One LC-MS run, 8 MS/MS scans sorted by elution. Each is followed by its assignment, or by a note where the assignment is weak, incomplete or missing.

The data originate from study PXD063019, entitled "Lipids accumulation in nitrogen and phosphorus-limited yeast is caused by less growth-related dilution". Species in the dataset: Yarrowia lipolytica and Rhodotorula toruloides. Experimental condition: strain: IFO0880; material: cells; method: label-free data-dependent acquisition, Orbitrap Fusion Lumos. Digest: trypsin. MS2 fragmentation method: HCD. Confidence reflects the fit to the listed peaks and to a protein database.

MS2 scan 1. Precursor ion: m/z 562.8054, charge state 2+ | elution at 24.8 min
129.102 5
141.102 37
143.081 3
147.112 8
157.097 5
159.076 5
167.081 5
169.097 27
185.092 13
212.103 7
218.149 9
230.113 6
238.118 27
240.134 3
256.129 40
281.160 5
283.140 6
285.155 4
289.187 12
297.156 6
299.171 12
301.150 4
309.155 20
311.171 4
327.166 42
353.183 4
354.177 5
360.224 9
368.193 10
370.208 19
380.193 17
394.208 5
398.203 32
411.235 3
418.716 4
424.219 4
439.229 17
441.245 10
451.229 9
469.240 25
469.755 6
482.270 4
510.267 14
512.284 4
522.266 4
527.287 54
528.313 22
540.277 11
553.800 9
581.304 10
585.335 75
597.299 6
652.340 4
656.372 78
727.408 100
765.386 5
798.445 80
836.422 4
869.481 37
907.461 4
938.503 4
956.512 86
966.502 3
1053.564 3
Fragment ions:
| m/z | ion |
|---|---|
| 129.102 | y1-H2O |
| 141.102 | a2 |
| 143.081 | AA internal |
| 147.112 | y1 |
| 157.097 | PS-CO internal |
| 159.076 | SA internal |
| 167.081 | PS-H2O internal |
| 169.097 | b2 |
| 185.092 | PS internal |
| 212.103 | SAA-H2O internal |
| 218.149 | y2 |
| 230.113 | SAA internal |
| 238.118 | b3-H2O |
| 240.134 | PAA internal |
| 256.129 | b3 |
| 285.155 | AAAA internal |
| 289.187 | y3 |
| 297.156 | AAGP internal |
| 299.171 | a4 |
| 301.150 | SAAA internal |
| 309.155 | b4-H2O |
| 311.171 | PAAA internal |
| 327.166 | b4 |
| 360.224 | y4 |
| 370.208 | a5 |
| 380.193 | b5-H2O |
| 398.203 | b5 |
| 441.245 | a6 |
| 451.229 | b6-H2O |
| 469.240 | b6 |
| 469.755 | y12-H2O^2+ |
| 512.284 | a7 |
| 522.266 | b7-H2O |
| 527.287 | y13^2+ |
| 528.313 | y6 |
| 540.277 | b7 |
| 553.800 | prec-H2O^2+ |
| 585.335 | y7 |
| 597.299 | b8 |
| 656.372 | y8 |
| 727.408 | y9 |
| 765.386 | b10 |
| 798.445 | y10 |
| 836.422 | b11 |
| 869.481 | y11 |
| 907.461 | b12 |
| 938.503 | y12-H2O |
| 956.512 | y12 |
| 1053.564 | y13 |
Sequence: APSAAAAGPAAAAK
Confidence: 0.99
Competing matches: none close
Molecular formula: C48H81N15O16 | Explained intensity: 91% | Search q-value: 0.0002

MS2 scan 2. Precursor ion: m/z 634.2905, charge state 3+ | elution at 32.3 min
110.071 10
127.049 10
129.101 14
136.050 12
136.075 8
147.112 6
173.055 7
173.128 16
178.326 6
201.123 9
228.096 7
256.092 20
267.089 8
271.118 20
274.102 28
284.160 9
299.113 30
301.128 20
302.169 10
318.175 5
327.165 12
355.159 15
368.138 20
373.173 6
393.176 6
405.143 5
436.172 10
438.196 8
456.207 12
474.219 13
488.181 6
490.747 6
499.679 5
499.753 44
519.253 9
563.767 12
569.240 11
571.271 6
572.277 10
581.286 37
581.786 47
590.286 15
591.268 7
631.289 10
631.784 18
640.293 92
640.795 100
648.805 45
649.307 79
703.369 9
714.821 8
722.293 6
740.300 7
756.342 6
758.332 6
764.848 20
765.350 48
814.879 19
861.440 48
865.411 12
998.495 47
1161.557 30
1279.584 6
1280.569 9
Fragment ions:
| m/z | ion |
|---|---|
| 110.071 | immonium H |
| 129.101 | y1-H2O |
| 136.075 | immonium Y |
| 147.112 | y1 |
| 173.055 | b2 |
| 173.128 | TV-CO internal |
| 201.123 | TV internal |
| 256.092 | b3-H2O |
| 274.102 | b3 |
| 284.160 | TVT(-18.01) internal |
| 301.128 | YH internal |
| 318.175 | y3 |
| 355.159 | b4-H2O |
| 368.138 | T(-18.01)MH(+15.99) internal |
| 373.173 | b4 |
| 438.196 | b5-H2O |
| 456.207 | b5 |
| 490.747 | y10-H2O^2+ |
| 499.753 | y10^2+ |
| 519.253 | y5 |
| 569.240 | b6-H2O |
| 572.277 | y6-H2O |
| 581.286 | y11^2+ |
| 581.786 | y11^2+ isotope |
| 590.286 | y6 |
| 648.805 | y12-H2O^2+ |
| 703.369 | y7 |
| 714.821 | y13-NH3^2+ |
| 722.293 | b7-H2O |
| 740.300 | b7 |
| 756.342 | y14-NH3^2+ |
| 764.848 | y14^2+ |
| 861.440 | y9 |
| 998.495 | y10 |
| 1161.557 | y11 |
Sequence: GDTVT(-18.01)MH(+15.99)YHGTLASNGNK
Confidence: 0.60
Competing matches: GDTVT(-18.01)M(+15.99)HYHGTLASNGNK - 0.30

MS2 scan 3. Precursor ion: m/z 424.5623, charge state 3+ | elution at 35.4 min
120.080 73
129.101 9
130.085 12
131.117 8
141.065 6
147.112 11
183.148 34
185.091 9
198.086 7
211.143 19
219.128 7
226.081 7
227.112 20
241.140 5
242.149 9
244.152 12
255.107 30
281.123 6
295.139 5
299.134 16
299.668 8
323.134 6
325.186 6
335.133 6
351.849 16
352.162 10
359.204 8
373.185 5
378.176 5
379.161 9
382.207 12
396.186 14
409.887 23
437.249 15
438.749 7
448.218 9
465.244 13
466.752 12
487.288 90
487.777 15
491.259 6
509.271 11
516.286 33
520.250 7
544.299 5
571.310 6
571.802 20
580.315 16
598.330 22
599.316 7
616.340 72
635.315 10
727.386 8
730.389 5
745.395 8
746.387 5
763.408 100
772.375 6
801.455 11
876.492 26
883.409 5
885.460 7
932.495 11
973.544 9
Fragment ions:
| m/z | ion |
|---|---|
| 120.080 | immonium F |
| 129.101 | y1-H2O |
| 130.085 | y1-NH3 |
| 147.112 | y1 |
| 183.148 | PL-CO internal |
| 185.091 | b2 |
| 211.143 | PL internal |
| 244.152 | y4^2+ |
| 281.123 | b3-H2O |
| 299.134 | b3 |
| 299.668 | y5-H2O^2+ |
| 325.186 | y8^3+ |
| 378.176 | b4-H2O |
| 379.161 | b4-NH3 |
| 382.207 | y6^2+ |
| 396.186 | b4 |
| 438.749 | y7^2+ |
| 491.259 | b5-H2O |
| 509.271 | b5 |
| 520.250 | FESR internal |
| 544.299 | y9^2+ |
| 598.330 | y5-H2O |
| 599.316 | y5-NH3 |
| 616.340 | y5 |
| 730.389 | PLFESR internal |
| 745.395 | y6-H2O |
| 746.387 | y6-NH3 |
| 763.408 | y6 |
| 876.492 | y7 |
| 973.544 | y8 |
Sequence: T(-18.01)TNPLFESRPK
Confidence: 0.45
Competing matches: TT(-18.01)NPLFESRPK - 0.45

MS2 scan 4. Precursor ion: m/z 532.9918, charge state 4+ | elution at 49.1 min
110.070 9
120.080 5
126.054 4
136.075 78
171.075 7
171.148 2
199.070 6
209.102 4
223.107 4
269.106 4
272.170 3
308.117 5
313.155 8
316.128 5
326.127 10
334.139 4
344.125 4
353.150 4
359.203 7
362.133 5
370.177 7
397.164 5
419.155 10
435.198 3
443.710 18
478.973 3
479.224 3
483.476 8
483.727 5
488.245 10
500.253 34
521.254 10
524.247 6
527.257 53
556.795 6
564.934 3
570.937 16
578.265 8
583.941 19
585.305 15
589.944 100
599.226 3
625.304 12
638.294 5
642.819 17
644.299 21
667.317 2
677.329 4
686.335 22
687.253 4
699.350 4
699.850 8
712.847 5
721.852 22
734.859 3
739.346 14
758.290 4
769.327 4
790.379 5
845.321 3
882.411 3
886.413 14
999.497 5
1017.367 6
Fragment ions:
| m/z | ion |
|---|---|
| 110.070 | immonium H |
| 120.080 | immonium F |
| 136.075 | immonium Y |
| 199.070 | b2-H2O |
| 209.102 | HA internal |
| 269.106 | MH internal |
| 272.170 | y2 |
| 313.155 | y5^2+ |
| 326.127 | GMH internal |
| 359.203 | y3 |
| 362.133 | b3-H2O |
| 370.177 | y6^2+ |
| 397.164 | GMHA internal |
| 419.155 | b4-H2O |
| 435.198 | y7-NH3^2+ |
| 443.710 | y7^2+ |
| 478.973 | y17^4+ |
| 479.224 | y17^4+ isotope |
| 488.245 | y4 |
| 500.253 | y8^2+ |
| 521.254 | y14^3+ |
| 556.795 | y9^2+ |
| 564.934 | y15^3+ |
| 583.941 | y16^3+ |
| 585.305 | y10^2+ |
| 625.304 | y5 |
| 638.294 | y17^3+ |
| 677.329 | y12^2+ |
| 687.253 | b6-H2O |
| 712.847 | y13^2+ |
| 739.346 | y6 |
| 758.290 | b7-H2O |
| 845.321 | b8-H2O |
| 886.413 | y7 |
| 999.497 | y8 |
| 1017.367 | b10 |
Sequence: ESYGMHASN(-17.03)GILFNHESPR
Confidence: 0.75
Competing matches: something unlisted - 0.25

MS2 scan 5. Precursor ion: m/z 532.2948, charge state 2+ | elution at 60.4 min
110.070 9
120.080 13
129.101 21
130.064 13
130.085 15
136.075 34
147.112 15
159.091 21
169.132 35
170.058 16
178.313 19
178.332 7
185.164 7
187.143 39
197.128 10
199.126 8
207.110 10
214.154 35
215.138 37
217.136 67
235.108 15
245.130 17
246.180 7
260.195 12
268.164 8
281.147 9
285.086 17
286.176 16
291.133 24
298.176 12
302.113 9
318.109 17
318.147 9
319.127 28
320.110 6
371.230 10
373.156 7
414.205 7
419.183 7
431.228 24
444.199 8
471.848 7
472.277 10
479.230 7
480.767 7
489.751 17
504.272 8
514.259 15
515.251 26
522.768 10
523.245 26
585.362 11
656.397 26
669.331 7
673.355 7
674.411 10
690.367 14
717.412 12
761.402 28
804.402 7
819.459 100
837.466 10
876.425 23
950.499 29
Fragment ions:
| m/z | ion |
|---|---|
| 129.101 | y1-H2O |
| 130.085 | y1-NH3 |
| 136.075 | immonium Y |
| 147.112 | y1 |
| 217.136 | a2 |
| 245.130 | b2 |
| 260.195 | y2 |
| 268.164 | ALT-H2O internal |
| 286.176 | ALT internal |
| 371.230 | y3 |
| 472.277 | y4 |
| 479.230 | b4 |
| 585.362 | y5 |
| 656.397 | y6 |
| 804.402 | b7 |
| 819.459 | y7 |
| 950.499 | y8 |
Sequence: IMYALTE(-18.01)IK
Confidence: 0.50
Competing matches: IMYALT(-18.01)EIK - 0.40

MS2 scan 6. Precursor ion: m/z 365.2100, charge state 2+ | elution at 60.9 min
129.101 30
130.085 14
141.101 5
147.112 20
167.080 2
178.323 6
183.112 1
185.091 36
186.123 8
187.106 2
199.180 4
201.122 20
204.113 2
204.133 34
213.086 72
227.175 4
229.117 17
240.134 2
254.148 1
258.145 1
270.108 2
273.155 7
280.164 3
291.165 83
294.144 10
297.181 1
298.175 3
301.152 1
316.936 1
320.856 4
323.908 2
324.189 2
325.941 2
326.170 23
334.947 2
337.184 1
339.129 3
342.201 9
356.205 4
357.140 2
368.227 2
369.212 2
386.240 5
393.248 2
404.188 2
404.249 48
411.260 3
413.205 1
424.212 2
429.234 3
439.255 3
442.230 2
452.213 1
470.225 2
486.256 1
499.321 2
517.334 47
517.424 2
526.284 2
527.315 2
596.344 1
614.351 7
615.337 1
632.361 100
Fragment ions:
| m/z | ion |
|---|---|
| 129.101 | y1-H2O |
| 130.085 | y1-NH3 |
| 147.112 | y1 |
| 183.112 | LS-H2O internal |
| 185.091 | a2 |
| 186.123 | y2-H2O |
| 187.106 | y2-NH3 |
| 199.180 | IL-CO internal |
| 201.122 | LS internal |
| 204.133 | y2 |
| 213.086 | b2 |
| 227.175 | IL internal |
| 229.117 | DI internal |
| 240.134 | LSG-H2O internal |
| 258.145 | LSG internal |
| 273.155 | y3-H2O |
| 291.165 | y3 |
| 298.175 | a3 |
| 326.170 | b3 |
| 342.201 | DIL internal |
| 356.205 | prec-H2O^2+ |
| 386.240 | y4-H2O |
| 404.249 | y4 |
| 411.260 | a4 |
| 429.234 | DILS internal |
| 439.255 | b4 |
| 499.321 | y5-H2O |
| 517.334 | y5 |
| 526.284 | b5 |
| 614.351 | y6-H2O |
| 615.337 | y6-NH3 |
| 632.361 | y6 |
Sequence: PDILSGK
Confidence: 0.99
Competing matches: none close
Molecular formula: C32H56N8O11 | Explained intensity: 89% | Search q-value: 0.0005

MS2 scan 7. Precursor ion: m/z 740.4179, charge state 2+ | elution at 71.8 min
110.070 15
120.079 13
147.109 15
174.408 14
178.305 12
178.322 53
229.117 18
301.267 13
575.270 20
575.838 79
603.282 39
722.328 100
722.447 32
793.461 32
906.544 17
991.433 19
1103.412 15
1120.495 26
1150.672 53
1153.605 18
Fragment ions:
| m/z | ion |
|---|---|
| 120.079 | immonium F |
| 229.117 | b2 |
| 575.838 | y11^2+ |
| 793.461 | y8 |
| 906.544 | y9 |
| 1150.672 | y11 |
Sequence: DLTPFLAPAGKPPR
Confidence: 0.90
Competing matches: none close
Molecular formula: C69H110N18O18 | Explained intensity: 35% | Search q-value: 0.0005

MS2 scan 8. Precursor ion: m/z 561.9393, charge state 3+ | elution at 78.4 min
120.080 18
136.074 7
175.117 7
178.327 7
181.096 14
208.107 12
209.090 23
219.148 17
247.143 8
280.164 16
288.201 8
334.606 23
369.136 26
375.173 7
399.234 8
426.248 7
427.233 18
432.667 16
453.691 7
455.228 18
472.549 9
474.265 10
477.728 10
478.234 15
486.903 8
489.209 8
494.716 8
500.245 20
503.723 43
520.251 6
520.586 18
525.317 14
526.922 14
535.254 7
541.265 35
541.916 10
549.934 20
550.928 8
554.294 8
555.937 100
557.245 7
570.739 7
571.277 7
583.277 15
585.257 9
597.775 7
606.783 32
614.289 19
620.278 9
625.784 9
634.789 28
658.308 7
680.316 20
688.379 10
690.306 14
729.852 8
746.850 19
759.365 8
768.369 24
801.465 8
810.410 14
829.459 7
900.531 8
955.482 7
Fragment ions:
| m/z | ion |
|---|---|
| 120.080 | immonium F |
| 136.074 | immonium Y |
| 175.117 | y1 |
| 208.107 | b2-H2O |
| 209.090 | b2-NH3 |
| 288.201 | y2 |
| 455.228 | b4-NH3 |
| 486.903 | y12^3+ |
| 554.294 | b5-NH3 |
| 555.937 | prec-H2O^3+ |
| 557.245 | y9^2+ |
| 597.775 | y10-H2O^2+ |
| 606.783 | y10^2+ |
| 680.316 | y11^2+ |
| 729.852 | y12^2+ |
| 829.459 | b7-H2O |
Sequence: QPVFVYIVPNGELR with an iron(III) ion in place of three protons (+52.911 Da) (unlocalised)
Confidence: 0.40
Competing matches: something unlisted - 0.60